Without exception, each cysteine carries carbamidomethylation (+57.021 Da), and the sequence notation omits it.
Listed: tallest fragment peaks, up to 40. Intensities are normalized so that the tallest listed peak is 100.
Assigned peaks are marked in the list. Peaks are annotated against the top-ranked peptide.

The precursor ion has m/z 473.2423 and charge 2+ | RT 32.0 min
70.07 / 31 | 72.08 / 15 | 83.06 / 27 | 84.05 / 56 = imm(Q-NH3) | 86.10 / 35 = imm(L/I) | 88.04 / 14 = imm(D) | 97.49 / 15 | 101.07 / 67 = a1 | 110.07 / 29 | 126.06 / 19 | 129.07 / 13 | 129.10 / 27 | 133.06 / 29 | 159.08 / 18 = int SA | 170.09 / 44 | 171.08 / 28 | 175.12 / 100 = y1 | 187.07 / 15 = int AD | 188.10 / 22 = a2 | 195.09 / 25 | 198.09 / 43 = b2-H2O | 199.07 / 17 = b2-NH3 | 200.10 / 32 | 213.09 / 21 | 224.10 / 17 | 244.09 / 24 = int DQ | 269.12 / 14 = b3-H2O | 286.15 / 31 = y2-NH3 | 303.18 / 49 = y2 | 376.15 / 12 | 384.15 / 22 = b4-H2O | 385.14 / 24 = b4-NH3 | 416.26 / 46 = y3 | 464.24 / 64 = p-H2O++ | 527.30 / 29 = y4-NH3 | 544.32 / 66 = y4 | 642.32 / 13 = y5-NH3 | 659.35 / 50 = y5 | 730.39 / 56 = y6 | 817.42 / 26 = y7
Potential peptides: {"QSADQLQR": "99%"}
Mods: none
Molecular formula: C37H64N14O15
Monoisotopic mass: 944.4676 Da
Intensity explained: 70%
Bonds covered: 7 of 7
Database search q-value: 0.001

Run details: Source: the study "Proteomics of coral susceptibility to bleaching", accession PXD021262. Conditions of this sample: organism: Montipora capitata; material: coral tissue and skeletal matrix. The protease here was trypsin. MS2 spectra: HCD, acquired on Q Exactive.